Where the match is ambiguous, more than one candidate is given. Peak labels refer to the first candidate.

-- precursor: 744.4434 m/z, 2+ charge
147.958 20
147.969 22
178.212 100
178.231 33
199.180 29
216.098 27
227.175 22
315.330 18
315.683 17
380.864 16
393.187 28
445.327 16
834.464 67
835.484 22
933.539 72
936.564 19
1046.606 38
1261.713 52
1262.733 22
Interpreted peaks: y8 = 834.46, y9 +V = 933.54, y10 +I = 1046.61, y12 +SQ = 1261.71, b2 +LI = 227.18, a2 = 199.18, SQ internal = 216.10
Match: LISQIVSSITASLR
Certainty: probable
Formula: C65H118N18O21 | Monoisotopic mass: 1486.8719 Da | Precursor error: +0.2 ppm | Share of listed intensity explained: 48% | Bonds covered: 4 of 13 | Order not fixed by the main ion series: S3-Q4, S7-R14

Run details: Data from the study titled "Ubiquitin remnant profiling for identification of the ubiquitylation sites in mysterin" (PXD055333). Source organism: Homo sapiens. The sample: strain: HEK293T; material: cells; genotype: mysterin RZ finger mutant (H4509A) overexpression; extract: K-ε-GG ubiquitin remnant peptide enrichment. Cleaved with trypsin. The fragmentation method was HCD, and the measurements were made on Orbitrap Fusion Lumos.